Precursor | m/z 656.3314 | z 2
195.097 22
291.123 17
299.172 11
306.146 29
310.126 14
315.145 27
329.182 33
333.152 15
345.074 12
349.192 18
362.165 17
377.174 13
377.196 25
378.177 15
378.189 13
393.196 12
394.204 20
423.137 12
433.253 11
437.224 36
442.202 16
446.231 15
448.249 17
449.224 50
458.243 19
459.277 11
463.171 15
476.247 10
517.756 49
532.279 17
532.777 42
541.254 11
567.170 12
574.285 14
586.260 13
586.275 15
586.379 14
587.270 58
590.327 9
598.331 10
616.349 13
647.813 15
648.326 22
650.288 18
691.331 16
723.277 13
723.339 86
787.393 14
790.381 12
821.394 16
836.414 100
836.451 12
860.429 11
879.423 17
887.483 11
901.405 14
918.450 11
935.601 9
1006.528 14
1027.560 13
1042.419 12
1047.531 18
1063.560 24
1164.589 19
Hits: {"FTGAVLHHGNMK": 0.99}
Calculated mass: 1310.6554 Da
Error: -5.4 ppm
Intensity explained: 40%
Bonds covered: 8 of 11
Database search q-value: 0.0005
Measured neutral mass: 1310.648 Da
Residues whose order the peaks leave open: A4-V5, G9-N10, M11-K12
Peak identities: b3 (306.15), internal TGAV (329.18), y6(2+) (362.17), y4 (449.22), b5-H2O (458.24), b5 (476.25), b10(2+) (517.76), y10(2+) (532.28), b11-H2O(2+) (574.29), y5 (586.28), prec-NH3(2+) (647.81), y6 (723.34), y7 (836.41), y8-NH3 (918.45), y9 (1006.53), y10 (1063.56), y11 (1164.59)

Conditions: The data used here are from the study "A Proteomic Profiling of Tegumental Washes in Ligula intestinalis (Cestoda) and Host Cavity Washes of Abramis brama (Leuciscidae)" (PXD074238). Recorded for this sample: extract: PBS wash with protease inhibitors. The peptides result from digestion with trypsin. The data come from timsTOF Pro.